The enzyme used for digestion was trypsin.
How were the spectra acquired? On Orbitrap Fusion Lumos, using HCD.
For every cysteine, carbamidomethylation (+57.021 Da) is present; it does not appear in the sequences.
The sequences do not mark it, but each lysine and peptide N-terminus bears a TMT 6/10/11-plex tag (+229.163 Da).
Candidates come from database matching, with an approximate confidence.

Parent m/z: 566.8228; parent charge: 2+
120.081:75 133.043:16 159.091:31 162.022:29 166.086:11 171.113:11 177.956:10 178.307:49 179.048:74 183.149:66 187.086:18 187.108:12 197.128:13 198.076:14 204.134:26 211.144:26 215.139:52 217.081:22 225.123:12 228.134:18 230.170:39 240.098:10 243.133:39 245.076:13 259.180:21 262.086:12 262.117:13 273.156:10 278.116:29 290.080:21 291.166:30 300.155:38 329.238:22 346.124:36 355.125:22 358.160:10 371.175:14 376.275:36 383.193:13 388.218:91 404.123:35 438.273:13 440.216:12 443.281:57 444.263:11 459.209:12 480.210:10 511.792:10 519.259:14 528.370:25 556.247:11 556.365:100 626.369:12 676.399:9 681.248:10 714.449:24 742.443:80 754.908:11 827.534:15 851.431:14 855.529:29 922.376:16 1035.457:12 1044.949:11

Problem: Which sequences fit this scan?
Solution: VNLWLVC - 98%

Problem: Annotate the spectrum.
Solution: b3 = 556.365, b4 = 742.443, y1 = 179.048, b2 = 443.281, cleaved tag = 230.170, imm(W) = 159.091, b5 = 855.529, y2 = 278.116, a3 = 528.370, a4 = 714.449, b1 = 329.238, imm(C(cam)) = 133.043, a5 = 827.534

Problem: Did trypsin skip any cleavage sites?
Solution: None present.